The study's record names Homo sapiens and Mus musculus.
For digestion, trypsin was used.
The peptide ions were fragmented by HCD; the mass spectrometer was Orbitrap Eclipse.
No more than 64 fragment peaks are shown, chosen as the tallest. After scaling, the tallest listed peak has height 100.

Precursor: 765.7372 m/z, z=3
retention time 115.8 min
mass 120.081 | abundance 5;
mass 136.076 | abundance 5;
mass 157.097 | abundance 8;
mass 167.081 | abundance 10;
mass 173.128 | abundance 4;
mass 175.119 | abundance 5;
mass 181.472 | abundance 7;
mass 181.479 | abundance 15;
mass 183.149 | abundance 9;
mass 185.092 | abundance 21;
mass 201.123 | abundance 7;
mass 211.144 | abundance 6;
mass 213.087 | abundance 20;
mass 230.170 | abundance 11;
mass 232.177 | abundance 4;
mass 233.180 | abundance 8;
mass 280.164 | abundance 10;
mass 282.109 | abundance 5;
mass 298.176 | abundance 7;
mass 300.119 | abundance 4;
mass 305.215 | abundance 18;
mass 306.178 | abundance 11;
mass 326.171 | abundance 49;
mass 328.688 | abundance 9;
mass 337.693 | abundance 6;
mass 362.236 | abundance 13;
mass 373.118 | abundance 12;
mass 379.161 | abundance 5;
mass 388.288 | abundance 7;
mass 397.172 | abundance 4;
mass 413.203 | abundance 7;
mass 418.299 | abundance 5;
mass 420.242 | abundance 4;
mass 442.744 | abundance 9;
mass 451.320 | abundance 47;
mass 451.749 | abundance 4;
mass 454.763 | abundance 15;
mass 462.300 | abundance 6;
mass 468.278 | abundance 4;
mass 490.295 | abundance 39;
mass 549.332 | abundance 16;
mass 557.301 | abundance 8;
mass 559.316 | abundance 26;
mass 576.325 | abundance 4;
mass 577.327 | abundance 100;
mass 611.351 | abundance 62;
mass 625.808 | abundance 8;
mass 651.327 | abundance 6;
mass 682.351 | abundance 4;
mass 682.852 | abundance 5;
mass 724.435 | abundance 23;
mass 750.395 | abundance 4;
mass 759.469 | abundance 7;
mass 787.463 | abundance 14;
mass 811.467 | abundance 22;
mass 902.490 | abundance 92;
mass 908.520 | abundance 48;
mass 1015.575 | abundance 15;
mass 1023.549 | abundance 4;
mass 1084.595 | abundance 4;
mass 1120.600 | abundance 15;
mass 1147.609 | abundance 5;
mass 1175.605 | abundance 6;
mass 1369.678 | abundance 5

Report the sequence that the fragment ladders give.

Neutral mass 2294.190 Da (precursor m/z 765.7372, 3+).

Stepping through the y ions from the C-terminus, beginning from water plus a proton (19.018):
y1 451.320: +432.302 = K(+304.21)
y2 611.351: +160.031 = C(+57.02)
y3 724.435: +113.084 = L/I
y4 811.467: +87.032 = S
y5 908.520: +97.053 = P
y6 1023.549: +115.029 = D
y7 1120.600: +97.051 = P
Mass difference, last y ion to MH+: 1174.60 = a gap (residues unknown)

With a proton (1.007) as the starting point, the b ladder from the N-terminus reads:
b1 362.236: +361.229 = G with the terminal +304.21
b2 490.295: +128.059 = Q
b3 577.327: +87.032 = S
b5 787.463: +210.136 = a gap that may be L/I + P (this step gives no order)
b6 902.490: +115.027 = D
b7 1015.575: +113.085 = L/I
b8 1175.605: +160.030 = C(+57.02)

Combined: (+304.21)-GQS(210.136 Da)DLC(+57.02)PDPSLC(+57.02)K(+304.21). These steps give only the mass of each gap. Read L as L or I.

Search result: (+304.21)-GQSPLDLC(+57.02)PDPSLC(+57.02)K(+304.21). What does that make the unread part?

210.136: PL, 210.137 by calculation
The peptide's calculated mass is 2294.190 Da.

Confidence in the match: 99%
Annotated peaks:
157.097: int SP-CO
167.081: int SP-H2O
173.128: int SL-CO
183.149: int PL-CO
185.092: int SP
201.123: int SL
211.144: int PL
213.087: int PD
280.164: int SPL-H2O
282.109: int DPS-H2O
298.176: int SPL
300.119: int DPS
305.215: cleaved tag
306.178: y2 2+
326.171: int PLD
362.236: b1
373.118: int C(+57.02)PD
397.172: int PDPS
413.203: int SPLD
451.320: y1
454.763: y5 2+
462.300: a2
490.295: b2
549.332: a3
559.316: b3-H2O
577.327: b3
611.351: y2
724.435: y3
759.469: a5
787.463: b5
811.467: y4
902.490: b6
908.520: y5
1015.575: b7
1023.549: y6
1120.600: y7
1147.609: a8
1175.605: b8
1369.678: b10-H2O